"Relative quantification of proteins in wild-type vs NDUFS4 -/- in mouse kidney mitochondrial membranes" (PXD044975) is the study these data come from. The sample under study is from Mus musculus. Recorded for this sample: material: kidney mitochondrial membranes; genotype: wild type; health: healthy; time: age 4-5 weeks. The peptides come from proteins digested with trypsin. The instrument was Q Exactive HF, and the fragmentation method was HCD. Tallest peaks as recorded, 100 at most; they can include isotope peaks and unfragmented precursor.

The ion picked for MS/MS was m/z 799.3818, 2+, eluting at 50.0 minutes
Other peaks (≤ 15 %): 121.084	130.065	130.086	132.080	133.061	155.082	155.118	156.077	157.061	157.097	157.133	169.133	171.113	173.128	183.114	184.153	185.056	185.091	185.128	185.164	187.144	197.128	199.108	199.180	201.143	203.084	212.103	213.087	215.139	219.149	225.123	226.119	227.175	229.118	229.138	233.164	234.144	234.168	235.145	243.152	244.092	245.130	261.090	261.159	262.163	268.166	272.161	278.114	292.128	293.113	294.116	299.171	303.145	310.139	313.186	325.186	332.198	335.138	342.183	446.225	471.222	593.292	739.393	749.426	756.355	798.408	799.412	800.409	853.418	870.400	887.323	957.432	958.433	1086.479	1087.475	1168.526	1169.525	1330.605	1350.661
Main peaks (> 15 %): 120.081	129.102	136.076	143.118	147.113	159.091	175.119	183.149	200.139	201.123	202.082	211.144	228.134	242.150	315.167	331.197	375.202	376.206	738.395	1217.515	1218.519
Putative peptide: GLPIMESNYFDPSK
Reliability: 99%
Competing matches: none
Precursor mass error: -0.2 ppm
Share of listed intensity explained: 34%
Bond coverage: 12 of 13
Protein match: NADH dehydrogenase [ubiquinone] 1 beta subcomplex subunit 11, mitochondrial (Ndufb11, O09111)
Protein positions: 131-144
Species: Mus musculus
Specificity: one end was not made by the enzyme
Peak identities: 120.081 is imm(F), 121.084 is imm(F) iso1, 129.102 is y_1-H2O, 130.086 is y_1-NH3, 136.076 is imm(Y), 143.118 is a_2, 147.113 is y_1, 171.113 is b_2, 234.144 is y_2, 268.166 is b_3, 313.186 is y_3-H2O, 331.197 is y_3, 332.198 is y_3 iso1, 342.183 is internal-PIM, 446.225 is y_4, 593.292 is y_5, 756.355 is y_6, 870.400 is y_7, 957.432 is y_8, 958.433 is y_8 iso1, 1086.479 is y_9, 1087.475 is y_9 iso1, 1217.515 is y_10, 1218.519 is y_10 iso1, 1330.605 is y_11